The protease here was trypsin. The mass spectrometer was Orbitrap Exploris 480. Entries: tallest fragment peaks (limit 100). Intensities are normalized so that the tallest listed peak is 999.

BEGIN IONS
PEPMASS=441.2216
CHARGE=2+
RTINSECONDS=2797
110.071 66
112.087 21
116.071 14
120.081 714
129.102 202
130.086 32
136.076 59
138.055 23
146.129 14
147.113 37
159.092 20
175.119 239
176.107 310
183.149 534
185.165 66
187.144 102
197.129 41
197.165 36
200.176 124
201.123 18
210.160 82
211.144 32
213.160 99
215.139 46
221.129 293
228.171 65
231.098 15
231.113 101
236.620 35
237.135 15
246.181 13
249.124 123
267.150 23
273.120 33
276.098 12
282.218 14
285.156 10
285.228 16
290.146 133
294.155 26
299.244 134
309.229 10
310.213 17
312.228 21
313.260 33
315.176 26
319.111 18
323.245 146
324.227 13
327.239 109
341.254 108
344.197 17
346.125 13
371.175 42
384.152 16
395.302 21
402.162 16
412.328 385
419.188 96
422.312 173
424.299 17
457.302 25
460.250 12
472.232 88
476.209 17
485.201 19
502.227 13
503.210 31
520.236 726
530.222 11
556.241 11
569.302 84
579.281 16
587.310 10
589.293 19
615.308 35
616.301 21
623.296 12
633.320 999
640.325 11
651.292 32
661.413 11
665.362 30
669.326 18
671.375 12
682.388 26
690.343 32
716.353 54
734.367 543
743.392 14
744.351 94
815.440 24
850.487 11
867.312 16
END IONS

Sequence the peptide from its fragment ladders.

From precursor m/z 441.2216 and charge 2+, the neutral mass comes to 880.429 Da.

Take water plus a proton (19.018) as the start and read the y series from the C-terminus:
y1 175.119: +156.101 = R
y2 290.146: +115.027 = D
y3 419.188: +129.042 = E
y4 520.236: +101.048 = T
y5 633.320: +113.084 = L/I
y6 734.367: +101.047 = T
Last y ion to MH+: 147.07 = F

The match is the peptide FTITEDR. Its calculated mass is 880.429 Da. The steps do not tell L from I, so the letters chosen there are not shown by the ladders.

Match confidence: 99%
Marked peaks:
112.087 → immonium R-NH3
120.081 → immonium F
175.119 → y1
187.144 → TI-CO internal
197.129 → TI-H2O internal
215.139 → TI internal
221.129 → a2
231.098 → TE internal
231.113 → b2-H2O
249.124 → b2
273.120 → y2-NH3
290.146 → y2
344.197 → b3-H2O
346.125 → TED internal
402.162 → y3-NH3
419.188 → y3
502.227 → y4-H2O
503.210 → y4-NH3
520.236 → y4
615.308 → y5-H2O
633.320 → y5
716.353 → y6-H2O
734.367 → y6